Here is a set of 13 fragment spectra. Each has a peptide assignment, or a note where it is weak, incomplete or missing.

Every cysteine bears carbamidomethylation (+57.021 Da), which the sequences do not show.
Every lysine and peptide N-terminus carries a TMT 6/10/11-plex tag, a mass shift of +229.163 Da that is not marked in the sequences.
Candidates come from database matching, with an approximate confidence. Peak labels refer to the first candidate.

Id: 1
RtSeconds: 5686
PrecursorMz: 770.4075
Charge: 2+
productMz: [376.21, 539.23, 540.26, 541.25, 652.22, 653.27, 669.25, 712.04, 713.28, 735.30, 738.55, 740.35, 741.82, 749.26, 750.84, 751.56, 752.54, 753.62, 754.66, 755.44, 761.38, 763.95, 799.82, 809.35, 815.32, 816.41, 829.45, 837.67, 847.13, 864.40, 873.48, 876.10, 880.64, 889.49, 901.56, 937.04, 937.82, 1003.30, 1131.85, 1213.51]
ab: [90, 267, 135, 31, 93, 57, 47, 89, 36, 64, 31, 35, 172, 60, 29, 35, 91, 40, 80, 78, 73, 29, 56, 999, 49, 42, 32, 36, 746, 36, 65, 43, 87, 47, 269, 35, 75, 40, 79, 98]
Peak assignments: y2 at 539.23; y3 at 652.22; y1 at 376.21; precursor-H2O++ at 761.38
Peptide candidates:
#1 MFRGS[Phospho]LYK, probability 30%
#2 IETEPST[Phospho]PK, probability 15%
#3 IET[Phospho]EPSTPK, probability 10%
#4 something unlisted, probability 45%

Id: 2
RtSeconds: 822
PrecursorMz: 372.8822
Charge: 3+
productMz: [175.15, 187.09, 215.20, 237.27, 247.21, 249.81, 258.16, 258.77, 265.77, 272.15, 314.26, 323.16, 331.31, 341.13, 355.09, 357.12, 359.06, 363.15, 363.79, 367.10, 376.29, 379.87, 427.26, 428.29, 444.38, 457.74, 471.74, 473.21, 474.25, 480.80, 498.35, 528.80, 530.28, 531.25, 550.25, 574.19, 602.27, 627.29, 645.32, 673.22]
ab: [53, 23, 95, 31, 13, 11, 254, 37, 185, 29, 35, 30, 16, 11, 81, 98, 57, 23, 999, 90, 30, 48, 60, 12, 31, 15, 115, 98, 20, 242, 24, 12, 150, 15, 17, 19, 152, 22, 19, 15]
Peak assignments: y4++ at 258.16; b3 at 602.27; b6++ at 471.74; b2 at 473.21; precursor-H2O+++ at 367.10; y3-NH3 at 427.26; b1 at 359.06; y1 at 175.15; y6++ at 379.87; y3 at 444.38; y5-NH3 at 627.29; b2 13C at 474.25; y3-NH3 13C at 428.29
Peptide candidates:
#1 ENEALRR, probability 98%
Species: Mus musculus

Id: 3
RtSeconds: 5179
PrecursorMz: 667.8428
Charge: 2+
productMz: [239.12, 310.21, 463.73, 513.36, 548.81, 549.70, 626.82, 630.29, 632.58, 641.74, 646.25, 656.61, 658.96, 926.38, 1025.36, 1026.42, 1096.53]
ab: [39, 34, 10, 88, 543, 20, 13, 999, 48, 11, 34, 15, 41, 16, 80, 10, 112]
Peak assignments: -
Peptide candidates: unidentified

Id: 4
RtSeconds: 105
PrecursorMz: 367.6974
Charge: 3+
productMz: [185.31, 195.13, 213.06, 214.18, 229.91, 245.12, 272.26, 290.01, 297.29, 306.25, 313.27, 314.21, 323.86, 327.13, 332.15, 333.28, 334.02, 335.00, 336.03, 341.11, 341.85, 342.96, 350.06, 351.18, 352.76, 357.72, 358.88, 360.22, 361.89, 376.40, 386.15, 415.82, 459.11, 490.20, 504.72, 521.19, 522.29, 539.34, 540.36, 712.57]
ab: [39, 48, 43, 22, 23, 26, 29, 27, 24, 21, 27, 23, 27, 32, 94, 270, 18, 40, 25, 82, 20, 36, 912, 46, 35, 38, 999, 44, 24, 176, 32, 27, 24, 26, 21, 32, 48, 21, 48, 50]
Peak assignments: -
Peptide candidates: unidentified

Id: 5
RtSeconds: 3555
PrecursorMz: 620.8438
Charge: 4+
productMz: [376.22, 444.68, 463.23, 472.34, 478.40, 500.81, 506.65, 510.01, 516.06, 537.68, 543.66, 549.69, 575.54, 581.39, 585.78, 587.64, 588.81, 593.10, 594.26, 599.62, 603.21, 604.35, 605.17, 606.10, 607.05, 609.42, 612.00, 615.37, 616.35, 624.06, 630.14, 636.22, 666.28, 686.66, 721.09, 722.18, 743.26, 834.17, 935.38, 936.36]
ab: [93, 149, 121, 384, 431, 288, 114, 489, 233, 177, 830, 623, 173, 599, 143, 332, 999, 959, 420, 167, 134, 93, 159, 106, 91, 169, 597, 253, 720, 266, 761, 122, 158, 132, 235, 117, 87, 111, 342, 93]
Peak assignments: y5 at 593.10; b15+++ at 630.14; precursor-H2O++++ at 616.35; b13+++ or b8++ at 549.69; b11+++ at 478.40; y5 13C at 594.26; y8 at 935.38; y6 at 721.09; y10++ at 575.54; b10++ at 666.28; b10+++ at 444.68; y6 13C at 722.18; y7 at 834.17; y8 13C at 936.36; y13++ at 743.26
Peptide candidates:
#1 QQAVRPSTPHTITLQPSSFR, probability 35%
#2 something unlisted, probability 65%

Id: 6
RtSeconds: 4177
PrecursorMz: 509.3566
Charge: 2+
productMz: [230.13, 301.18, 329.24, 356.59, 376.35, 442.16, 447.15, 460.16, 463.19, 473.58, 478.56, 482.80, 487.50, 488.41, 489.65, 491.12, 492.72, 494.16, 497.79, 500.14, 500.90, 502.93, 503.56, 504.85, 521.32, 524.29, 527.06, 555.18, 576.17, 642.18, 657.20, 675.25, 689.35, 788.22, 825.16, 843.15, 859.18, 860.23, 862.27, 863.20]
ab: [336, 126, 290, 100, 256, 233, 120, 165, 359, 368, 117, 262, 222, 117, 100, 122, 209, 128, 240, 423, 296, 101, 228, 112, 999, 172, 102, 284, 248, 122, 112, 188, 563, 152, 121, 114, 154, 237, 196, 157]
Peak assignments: -
Peptide candidates: no reliable match

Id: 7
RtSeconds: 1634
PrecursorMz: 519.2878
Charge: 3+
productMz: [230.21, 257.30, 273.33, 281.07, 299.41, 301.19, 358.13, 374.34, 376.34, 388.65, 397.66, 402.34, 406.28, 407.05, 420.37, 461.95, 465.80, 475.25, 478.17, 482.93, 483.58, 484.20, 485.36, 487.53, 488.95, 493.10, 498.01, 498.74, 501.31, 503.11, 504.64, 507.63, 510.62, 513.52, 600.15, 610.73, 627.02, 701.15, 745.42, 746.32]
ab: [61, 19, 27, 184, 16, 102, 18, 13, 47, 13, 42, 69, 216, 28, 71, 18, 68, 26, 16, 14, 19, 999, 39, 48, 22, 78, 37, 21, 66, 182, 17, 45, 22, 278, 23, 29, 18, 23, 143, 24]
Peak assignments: y5++ at 406.28; b5 at 745.42; y1 at 376.34; b5 13C at 746.32
Peptide candidates:
#1 GEVTEPNSHK, probability 60%
#2 something unlisted, probability 40%

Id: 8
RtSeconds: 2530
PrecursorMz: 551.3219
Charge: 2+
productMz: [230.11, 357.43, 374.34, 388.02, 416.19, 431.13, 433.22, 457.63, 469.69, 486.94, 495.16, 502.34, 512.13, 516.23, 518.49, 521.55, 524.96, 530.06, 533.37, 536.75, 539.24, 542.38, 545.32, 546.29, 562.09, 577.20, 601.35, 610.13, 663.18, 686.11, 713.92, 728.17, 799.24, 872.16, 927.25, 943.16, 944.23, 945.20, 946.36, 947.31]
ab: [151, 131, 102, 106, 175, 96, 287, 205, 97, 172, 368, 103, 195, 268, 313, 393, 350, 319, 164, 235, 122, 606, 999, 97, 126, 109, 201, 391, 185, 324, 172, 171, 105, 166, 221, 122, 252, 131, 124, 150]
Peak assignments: precursor-H2O++ at 542.38; y7 at 686.11; b7 at 927.25; b1 at 416.19; b2 at 486.94; b4 at 728.17; a1 at 388.02; b5 at 799.24
Peptide candidates:
#1 WALQAGAR, probability 80%
#2 something unlisted, probability 20%

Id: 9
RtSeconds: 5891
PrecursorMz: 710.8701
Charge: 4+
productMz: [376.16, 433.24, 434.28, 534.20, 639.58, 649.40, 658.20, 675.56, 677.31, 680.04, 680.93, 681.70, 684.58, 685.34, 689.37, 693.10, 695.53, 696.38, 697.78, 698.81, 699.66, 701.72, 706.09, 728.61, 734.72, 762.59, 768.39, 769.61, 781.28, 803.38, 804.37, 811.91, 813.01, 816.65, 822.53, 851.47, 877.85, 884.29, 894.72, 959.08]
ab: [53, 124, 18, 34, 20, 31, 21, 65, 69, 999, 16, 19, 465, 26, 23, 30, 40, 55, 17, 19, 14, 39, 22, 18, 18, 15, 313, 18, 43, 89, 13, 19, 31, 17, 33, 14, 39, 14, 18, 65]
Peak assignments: -
Peptide candidates: unidentified

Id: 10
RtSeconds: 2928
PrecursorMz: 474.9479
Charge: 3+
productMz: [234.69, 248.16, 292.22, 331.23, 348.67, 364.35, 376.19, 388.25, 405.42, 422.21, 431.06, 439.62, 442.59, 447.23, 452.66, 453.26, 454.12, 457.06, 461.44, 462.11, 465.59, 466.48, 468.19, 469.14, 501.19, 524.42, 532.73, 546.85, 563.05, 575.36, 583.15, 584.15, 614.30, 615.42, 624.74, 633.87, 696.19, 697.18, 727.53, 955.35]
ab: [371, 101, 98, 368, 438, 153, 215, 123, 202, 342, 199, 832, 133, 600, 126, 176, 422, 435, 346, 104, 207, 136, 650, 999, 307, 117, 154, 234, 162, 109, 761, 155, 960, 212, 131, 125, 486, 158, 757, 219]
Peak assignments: precursor-H2O+++ at 469.14; b4 at 614.30; y5 at 583.15; b5 at 727.53; y4 at 468.19; y6 at 696.19; y6++ at 348.67; y4++ at 234.69; y3 at 331.23; b3 at 501.19; b8++ at 546.85; b7 at 955.35; b4 13C at 615.42; y7++ at 405.42; y6 13C at 697.18; y5 13C at 584.15; b5++ at 364.35; b10++ at 624.74; y8-H2O++ at 452.66; b9++ at 575.36; y8++ at 462.11; y5++ at 292.22
Peptide candidates:
#1 AAELLLDHGVR, probability 95%
Species: Mus musculus

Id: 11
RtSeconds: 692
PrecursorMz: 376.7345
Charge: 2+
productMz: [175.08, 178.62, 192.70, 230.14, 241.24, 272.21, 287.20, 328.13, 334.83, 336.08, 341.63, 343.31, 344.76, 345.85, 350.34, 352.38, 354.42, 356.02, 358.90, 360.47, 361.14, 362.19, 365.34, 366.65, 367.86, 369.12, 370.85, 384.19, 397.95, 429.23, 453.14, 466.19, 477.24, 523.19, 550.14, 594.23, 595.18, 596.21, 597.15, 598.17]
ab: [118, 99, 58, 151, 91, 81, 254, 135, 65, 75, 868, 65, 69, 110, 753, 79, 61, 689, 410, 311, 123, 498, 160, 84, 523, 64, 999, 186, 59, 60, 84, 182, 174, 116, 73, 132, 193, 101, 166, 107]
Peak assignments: -
Peptide candidates: none found

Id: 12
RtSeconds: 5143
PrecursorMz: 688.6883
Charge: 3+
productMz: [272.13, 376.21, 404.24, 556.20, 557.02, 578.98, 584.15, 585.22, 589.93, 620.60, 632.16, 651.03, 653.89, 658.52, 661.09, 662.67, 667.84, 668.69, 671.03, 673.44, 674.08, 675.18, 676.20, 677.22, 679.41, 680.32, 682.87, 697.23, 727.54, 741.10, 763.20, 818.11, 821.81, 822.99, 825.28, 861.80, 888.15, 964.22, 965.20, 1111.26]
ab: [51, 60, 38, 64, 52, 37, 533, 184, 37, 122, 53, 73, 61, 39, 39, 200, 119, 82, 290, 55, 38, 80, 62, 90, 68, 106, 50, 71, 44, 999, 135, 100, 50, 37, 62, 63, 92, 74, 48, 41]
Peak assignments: -
Peptide candidates: unidentified

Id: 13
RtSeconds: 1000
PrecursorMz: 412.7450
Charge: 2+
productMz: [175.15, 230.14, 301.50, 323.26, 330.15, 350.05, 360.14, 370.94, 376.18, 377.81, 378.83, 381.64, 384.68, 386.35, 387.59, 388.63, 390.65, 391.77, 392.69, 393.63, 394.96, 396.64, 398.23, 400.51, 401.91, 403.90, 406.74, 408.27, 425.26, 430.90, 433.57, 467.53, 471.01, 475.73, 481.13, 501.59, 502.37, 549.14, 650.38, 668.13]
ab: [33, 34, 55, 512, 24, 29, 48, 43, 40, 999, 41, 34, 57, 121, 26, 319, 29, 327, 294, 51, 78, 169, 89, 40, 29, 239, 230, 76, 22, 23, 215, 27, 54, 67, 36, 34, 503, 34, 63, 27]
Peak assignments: -
Peptide candidates: no confident match

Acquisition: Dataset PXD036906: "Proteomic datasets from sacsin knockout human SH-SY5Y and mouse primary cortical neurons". The origin of the sample is Mus musculus. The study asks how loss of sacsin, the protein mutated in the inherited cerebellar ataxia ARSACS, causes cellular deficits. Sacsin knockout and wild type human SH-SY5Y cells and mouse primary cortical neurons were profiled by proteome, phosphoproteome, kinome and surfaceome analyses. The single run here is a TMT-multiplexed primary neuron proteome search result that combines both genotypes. The digesting enzyme was trypsin. The experiment used CID for fragmentation. MS2 resolution: low (0.5 m/z tolerance).